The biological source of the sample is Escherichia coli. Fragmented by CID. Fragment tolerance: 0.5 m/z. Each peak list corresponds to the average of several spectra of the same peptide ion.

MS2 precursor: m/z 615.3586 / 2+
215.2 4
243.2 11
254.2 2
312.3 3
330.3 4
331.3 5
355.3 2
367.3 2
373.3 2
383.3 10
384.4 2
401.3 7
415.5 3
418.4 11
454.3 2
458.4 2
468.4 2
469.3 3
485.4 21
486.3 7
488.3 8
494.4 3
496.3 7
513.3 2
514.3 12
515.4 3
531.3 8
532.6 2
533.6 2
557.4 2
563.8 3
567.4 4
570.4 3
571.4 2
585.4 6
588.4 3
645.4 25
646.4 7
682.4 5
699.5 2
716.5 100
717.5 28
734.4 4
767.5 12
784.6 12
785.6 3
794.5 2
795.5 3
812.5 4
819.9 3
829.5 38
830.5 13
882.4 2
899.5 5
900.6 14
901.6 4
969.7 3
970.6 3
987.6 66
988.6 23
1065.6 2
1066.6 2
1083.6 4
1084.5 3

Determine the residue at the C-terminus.
Lysine (K)

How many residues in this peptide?
12 residues.

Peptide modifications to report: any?
Negative.

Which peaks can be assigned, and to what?
716.5 (y7), 987.6 (y10), 829.5 (y8), 717.5 (y7 iso1), 645.4 (y6), 988.6 (y10 iso1), 485.4 (y10-H2O++), 900.6 (y9), 830.5 (y8 iso1), 784.6 (a8), 514.3 (b5), 243.2 (b2), 418.4 (y4), 383.3 (b4-H2O), 531.3 (y5), 496.3 (b5-H2O), 646.4 (y6 iso1), 585.4 (b6), 331.3 (y3), 682.4 (b7-NH3), 899.5 (b9), 215.2 (a2), 567.4 (b6-H2O), 330.3 (b3), 901.6 (y9 iso1), 1083.6 (b11), 795.5 (b8-NH3), 969.7 (y10-H2O), 515.4 (b5 iso1), 312.3 (b3-H2O), 384.4 (b4-H2O iso1), 1065.6 (b11-H2O), 557.4 (a6), 373.3 (a4), 513.3 (y5-H2O), 794.5 (b8-H2O)

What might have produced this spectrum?
LESAIANISALK (secure, 99%)

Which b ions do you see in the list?
b2, b3, b5, b6, b9 and b11.

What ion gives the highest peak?
m/z 716.5 = y7; the last 7 residues (ANISALK), charge 1+.

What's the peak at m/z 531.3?
That's y5 at m/z 531.3, in other words the last 5 residues (ISALK), charge 1+.

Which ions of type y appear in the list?
y3, y4, y5, y6, y7, y8, y9 and y10.